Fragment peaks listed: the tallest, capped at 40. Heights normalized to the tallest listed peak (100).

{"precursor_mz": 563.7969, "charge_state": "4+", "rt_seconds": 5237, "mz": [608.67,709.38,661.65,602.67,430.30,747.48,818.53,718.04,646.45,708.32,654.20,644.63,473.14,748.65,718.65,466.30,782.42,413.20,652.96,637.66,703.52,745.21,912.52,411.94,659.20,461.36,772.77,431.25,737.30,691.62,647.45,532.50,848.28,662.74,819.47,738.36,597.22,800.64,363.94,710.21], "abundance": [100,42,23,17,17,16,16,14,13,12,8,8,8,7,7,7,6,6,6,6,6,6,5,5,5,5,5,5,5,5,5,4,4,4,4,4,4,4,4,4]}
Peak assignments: 608.67 b11 2+, 709.38 y12-H2O 2+ or y12-NH3 2+, 661.65 y11 2+, 818.53 y14 2+ or b7, 718.04 y12 2+, 646.45 y5, 473.14 y12-H2O 3+, 647.45 y5 isotope
Possible peptides:
  RETETNSLNLGVYEPFKVR [unlikely, 35%]
Neutral mass: 2251.158 Da

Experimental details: Organism of origin: Bos taurus. Sample conditions: material: brain cortex; health: healthy; treatment: aged (16-24 years). Protein cleavage by trypsin. Acquisition: CID on LTQ Orbitrap. Fragment m/z values are accurate only to about 0.5.